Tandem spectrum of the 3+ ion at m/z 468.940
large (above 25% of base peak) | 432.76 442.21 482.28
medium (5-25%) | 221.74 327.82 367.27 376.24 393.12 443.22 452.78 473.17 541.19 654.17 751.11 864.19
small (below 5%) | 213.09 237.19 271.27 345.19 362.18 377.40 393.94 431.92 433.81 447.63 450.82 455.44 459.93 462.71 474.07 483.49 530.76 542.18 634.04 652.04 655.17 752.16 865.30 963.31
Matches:
#1 [TMT6plex]-GDYSVLVPGLR (confidence 0.99)
PTMs: a TMT 6/10/11-plex tag on the N-terminus; Chemical formula: C61[13C]4H106N15[15N]O18; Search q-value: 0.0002; Protein's organism: Mus musculus; Neutral mass: 1403.798 Da; Residues whose order the peaks leave open: G1-S4, P8-R11
Assignments: 442.21 y4; 221.74 y4²⁺; 541.19 y5; 271.27 y5²⁺; 654.17 y6; 652.04 b4; 751.11 b5; 376.24 b5²⁺; 864.19 b6; 432.76 b6²⁺; 963.31 b7; 482.28 b7²⁺; 634.04 b4-H2O; 473.17 b7-H2O²⁺; 462.71 prec-H2O³⁺; 443.22 y4 isotope; 542.18 y5 isotope; 655.17 y6 isotope; 752.16 b5 isotope; 865.30 b6 isotope

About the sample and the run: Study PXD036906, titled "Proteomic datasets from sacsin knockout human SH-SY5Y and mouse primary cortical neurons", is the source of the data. The origin of the sample is Mus musculus. Protease: trypsin. MS2 fragmentation method: CID. Fragment masses are of low resolution, good to about 0.5 m/z.